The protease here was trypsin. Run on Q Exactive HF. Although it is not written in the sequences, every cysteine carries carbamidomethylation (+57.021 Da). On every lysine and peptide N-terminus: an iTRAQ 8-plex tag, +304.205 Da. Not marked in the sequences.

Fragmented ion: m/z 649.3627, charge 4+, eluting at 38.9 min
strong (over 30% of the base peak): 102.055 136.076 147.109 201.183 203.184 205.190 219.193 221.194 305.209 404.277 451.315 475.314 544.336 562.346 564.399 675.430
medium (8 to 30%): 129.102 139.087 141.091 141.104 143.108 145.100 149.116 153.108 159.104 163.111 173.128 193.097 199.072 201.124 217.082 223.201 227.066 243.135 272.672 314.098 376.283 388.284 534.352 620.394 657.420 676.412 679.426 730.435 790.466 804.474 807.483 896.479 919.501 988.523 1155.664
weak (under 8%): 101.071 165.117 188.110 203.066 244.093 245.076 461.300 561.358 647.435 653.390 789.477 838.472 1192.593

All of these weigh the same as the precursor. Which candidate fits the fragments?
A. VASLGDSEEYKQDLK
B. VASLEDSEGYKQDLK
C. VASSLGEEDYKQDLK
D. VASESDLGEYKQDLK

It's B: VASLEDSEGYKQDLK. Matches (b and y ions) = 10 for A, 14 for B, 9 for C and 9 for D.

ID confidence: 99%
Annotated peaks: 404.28: b1; 562.35: b3; 544.34: b3-18; 475.31: b2; 451.32: y1; 102.06: Imm-E; 136.08: Imm-Y; 305.21: cleaved tag; 564.40: y2; 675.43: b4; 919.50: b6; 679.43: y3; 657.42: b4-18; 804.47: b5; 173.13: internal SL-28; 730.44: y7^2; 201.12: internal SL; 807.48: y4; 199.07: internal SE-18; 227.07: internal ED-18; 620.39: y5^2; 376.28: a1; 534.35: a3; 988.52: b7-18; 217.08: internal SE; 243.14: internal LE; 647.44: a4; 101.07: Imm-Q; 1192.59: b9; 245.08: internal ED; 838.47: y9^2; 653.39: internal GYK; 203.07: internal DS; 244.09: internal QD; 789.48: y4-18